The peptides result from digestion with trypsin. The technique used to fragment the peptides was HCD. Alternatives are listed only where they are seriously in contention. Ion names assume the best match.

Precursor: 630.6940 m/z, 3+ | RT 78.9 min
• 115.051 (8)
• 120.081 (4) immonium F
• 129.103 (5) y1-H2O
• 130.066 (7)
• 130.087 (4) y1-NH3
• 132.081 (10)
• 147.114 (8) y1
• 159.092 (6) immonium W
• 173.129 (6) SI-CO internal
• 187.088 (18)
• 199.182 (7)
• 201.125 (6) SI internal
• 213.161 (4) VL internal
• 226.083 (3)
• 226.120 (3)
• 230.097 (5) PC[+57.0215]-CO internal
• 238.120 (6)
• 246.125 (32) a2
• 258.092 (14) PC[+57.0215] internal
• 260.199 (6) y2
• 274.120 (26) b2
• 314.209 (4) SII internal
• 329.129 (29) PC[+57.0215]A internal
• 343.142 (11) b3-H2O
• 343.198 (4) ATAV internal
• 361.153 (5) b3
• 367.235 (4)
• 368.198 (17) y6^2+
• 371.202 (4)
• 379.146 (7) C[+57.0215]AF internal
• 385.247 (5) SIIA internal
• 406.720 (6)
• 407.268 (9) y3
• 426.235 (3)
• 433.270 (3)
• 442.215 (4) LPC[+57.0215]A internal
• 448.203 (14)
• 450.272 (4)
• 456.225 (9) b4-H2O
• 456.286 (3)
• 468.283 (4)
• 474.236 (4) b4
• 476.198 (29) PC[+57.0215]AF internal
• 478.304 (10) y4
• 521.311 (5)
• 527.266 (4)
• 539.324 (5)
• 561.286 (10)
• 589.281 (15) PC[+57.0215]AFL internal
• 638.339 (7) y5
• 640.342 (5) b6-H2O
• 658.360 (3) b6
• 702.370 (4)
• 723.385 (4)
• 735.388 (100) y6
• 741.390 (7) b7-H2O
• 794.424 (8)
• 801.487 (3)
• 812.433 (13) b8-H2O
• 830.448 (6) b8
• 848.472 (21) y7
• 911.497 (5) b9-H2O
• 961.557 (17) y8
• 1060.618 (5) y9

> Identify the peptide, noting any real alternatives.
SWSIIATAVLLPC[+57.0215]AFLK
Confidence: 0.99

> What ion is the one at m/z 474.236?
It is b4 at m/z 474.236: the first 4 residues (SWSI), charge 1+.

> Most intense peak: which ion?
m/z 735.388 = y6; the last 6 residues (PCAFLK), charge 1+.

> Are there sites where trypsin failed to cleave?
None present.